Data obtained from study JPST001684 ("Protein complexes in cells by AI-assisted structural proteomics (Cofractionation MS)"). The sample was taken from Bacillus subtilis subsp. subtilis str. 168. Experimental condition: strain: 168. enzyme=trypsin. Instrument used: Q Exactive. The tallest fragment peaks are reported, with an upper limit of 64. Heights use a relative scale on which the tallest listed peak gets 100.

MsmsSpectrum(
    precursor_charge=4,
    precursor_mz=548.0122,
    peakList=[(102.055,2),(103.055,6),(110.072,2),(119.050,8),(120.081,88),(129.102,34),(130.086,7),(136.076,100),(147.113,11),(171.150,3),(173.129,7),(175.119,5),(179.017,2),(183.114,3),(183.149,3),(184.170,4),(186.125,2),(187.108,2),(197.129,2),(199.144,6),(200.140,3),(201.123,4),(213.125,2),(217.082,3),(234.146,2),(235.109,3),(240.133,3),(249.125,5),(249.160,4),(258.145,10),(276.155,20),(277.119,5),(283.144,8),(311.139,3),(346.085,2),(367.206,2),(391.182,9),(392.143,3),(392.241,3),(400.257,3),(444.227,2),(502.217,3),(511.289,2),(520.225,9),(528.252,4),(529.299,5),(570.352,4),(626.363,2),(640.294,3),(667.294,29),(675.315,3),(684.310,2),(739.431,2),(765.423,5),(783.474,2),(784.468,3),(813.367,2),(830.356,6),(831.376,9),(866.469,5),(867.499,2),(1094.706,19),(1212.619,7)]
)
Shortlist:
* KATVEPLKDDDFYFEDEK (confidence 0.99)
Mods: none
Precursor error: -0.7 ppm
Explained intensity: 75%
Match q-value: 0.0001
Protein match: Ribonucleoside-diphosphate reductase subunit beta (nrdF, P50621)
Protein positions: 309-326
Taxon: Bacillus subtilis
Explained peaks: 147.113 y_1, 276.155 y_2, 391.182 y_3, 520.225 y_4, 667.294 y_5, 830.356 y_6, 200.140 b_2, 400.257 b_4, 529.299 b_5, 739.431 b_7, 1212.619 b_11, 129.102 y_1-H2O, 130.086 y_1-NH3, 258.145 y_2-H2O, 502.217 y_4-H2O, 183.114 b_2-NH3, 511.289 b_5-H2O, 173.129 int(TV-CO), 201.123 int(TV), 249.125 int(FE-CO), 277.119 int(FE), 283.144 int(FY-CO), 311.139 int(FY), 392.143 int(FED), 102.055 E immonium, 120.081 F immonium, 136.076 Y immonium